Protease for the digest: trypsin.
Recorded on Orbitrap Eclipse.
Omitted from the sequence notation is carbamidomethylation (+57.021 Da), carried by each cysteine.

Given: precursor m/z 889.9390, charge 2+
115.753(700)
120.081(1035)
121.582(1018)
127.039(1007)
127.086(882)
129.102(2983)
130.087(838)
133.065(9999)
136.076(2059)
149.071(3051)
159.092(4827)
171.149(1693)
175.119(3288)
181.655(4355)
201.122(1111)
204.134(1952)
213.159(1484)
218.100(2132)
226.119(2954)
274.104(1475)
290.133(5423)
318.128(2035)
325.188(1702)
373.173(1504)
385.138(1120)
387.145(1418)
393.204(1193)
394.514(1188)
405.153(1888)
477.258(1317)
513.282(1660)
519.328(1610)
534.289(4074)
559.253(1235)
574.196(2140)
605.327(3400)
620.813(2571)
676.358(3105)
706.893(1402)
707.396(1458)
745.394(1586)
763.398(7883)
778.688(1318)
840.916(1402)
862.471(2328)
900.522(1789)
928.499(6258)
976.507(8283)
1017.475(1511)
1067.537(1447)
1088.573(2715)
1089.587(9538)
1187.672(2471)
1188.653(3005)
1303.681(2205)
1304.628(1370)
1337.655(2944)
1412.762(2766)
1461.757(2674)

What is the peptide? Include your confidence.
1) WMSADVINVSAAGSSVGK [99%]

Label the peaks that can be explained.
y1-H2O: 129.102
y1-NH3: 130.087
immonium W: 159.092
y2: 204.134
VI internal: 213.159
SAD internal: 274.104
a2: 290.133
b2: 318.128
SADV internal: 373.173
b3-H2O: 387.145
b3: 405.153
y5: 477.258
y6: 534.289
y7: 605.327
y8: 676.358
y9-H2O: 745.394
y9: 763.398
y10: 862.471
y11: 976.507
y12: 1089.587
y13: 1188.653
y14: 1303.681
y16: 1461.757

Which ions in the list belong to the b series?
b2 and b3.

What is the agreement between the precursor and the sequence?
Theoretical m/z = 889.9407, thus error = -1.9 ppm.

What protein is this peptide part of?
Aspartate carbamoyltransferase catalytic subunit (pyrB, P9WIT7), residues 68 to 85.

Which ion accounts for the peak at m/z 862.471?
The signal at m/z 862.471 is annotated y10: the last 10 residues (VSAAGSSVGK), charge 1+.